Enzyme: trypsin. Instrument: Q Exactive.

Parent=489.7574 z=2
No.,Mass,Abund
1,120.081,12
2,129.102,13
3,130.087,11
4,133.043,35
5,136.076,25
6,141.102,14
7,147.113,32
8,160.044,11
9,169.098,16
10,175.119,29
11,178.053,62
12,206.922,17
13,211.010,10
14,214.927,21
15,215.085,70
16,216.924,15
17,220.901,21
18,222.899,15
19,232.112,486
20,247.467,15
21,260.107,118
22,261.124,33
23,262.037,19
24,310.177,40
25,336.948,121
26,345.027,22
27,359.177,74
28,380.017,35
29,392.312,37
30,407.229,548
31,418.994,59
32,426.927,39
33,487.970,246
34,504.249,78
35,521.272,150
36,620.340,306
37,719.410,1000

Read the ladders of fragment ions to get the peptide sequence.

For precursor m/z 489.7574 and charge 2+: neutral mass 977.500 Da.

From the C-terminus, the y series, with water plus one proton (19.018) as its origin:
y1 147.113: +128.095 = K
y2 310.177: +163.064 = Y
y3 407.229: +97.052 = P
y4 521.272: +114.043 = N
y5 620.340: +99.068 = V
y6 719.410: +99.070 = V
From the last y ion to the whole peptide (MH+): 259.10 = a gap, perhaps C(+57.02) + V, or M + Q

The b series goes from the N-terminus, and its starting value is a proton (1.007):
b2 260.107: +259.100 = a gap, perhaps C(+57.02) + V, or M + Q
b3 359.177: +99.070 = V

What the steps support is [259.100 Da]VVNPYK; they leave the rest open.

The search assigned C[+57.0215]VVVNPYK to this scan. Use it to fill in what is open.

- C[+57.0215]V: calculated 259.099, observed 259.100
Total: 977.500 Da calculated, 977.500 Da from the precursor.

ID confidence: secure
Peak annotations:
129.102: y1-H2O
130.087: y1-NH3
133.043: a1
136.076: immonium Y
147.113: y1
232.112: a2
260.107: b2
261.124: int PY
310.177: y2
359.177: b3
407.229: y3
504.249: y4-NH3
521.272: y4
620.340: y5
719.410: y6